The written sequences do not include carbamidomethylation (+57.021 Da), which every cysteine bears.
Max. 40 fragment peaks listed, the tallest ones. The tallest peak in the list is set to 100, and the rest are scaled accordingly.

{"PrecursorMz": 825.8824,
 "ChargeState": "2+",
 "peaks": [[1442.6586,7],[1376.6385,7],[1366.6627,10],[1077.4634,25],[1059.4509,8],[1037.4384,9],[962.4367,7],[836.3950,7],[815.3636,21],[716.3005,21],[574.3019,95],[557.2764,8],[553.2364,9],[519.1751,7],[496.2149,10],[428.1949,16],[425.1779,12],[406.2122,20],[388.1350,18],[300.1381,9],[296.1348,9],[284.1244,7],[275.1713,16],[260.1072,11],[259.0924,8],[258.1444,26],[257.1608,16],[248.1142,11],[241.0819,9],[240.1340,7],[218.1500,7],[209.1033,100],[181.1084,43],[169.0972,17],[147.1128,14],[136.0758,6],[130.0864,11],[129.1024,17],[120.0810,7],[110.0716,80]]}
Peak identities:
ion	m/z
imm H	110.0716
imm F	120.0810
y1-H2O	129.1024
y1-NH3	130.0864
imm Y	136.0758
y1	147.1128
int PA	169.0972
a2	181.1084
b2	209.1033
y2-H2O	257.1608
y2-NH3	258.1444
int MQ	260.1072
y2	275.1713
int DPA	284.1244
b3	296.1348
int PAM	300.1381
y3	406.2122
b4	425.1779
int PAMQ	428.1949
b5	496.2149
b6	553.2364
y5-NH3	557.2764
y5	574.3019
b7	716.3005
b8	815.3636
y7	836.3950
b9	962.4367
b10-H2O	1059.4509
b10	1077.4634
y13	1442.6586
Peptide candidates:
#1 HASEAGYVFDPAMQK - 0.99
Elemental formula: C73H107N19O23S
Matched intensity: 88%
Cleavages seen: 12 of 14
Source protein: NADH dehydrogenase [ubiquinone] 1 beta subcomplex subunit 4 (LOC118276302, A0A9R0DEY9)
Observed mass: 1649.750 Da

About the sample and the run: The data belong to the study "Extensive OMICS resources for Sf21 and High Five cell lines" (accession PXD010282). Organisms in this study: Spodoptera frugiperda and Trichoplusia ni. Conditions of this sample: strain: Sf21; material: cells; extract: tryptic peptides, high pH reversed-phase prefractionated; method: MaxQuant Andromeda peak list, HCD FTMS. Cleavage enzyme: trypsin. Note that fragments of known charge are reported as if singly charged.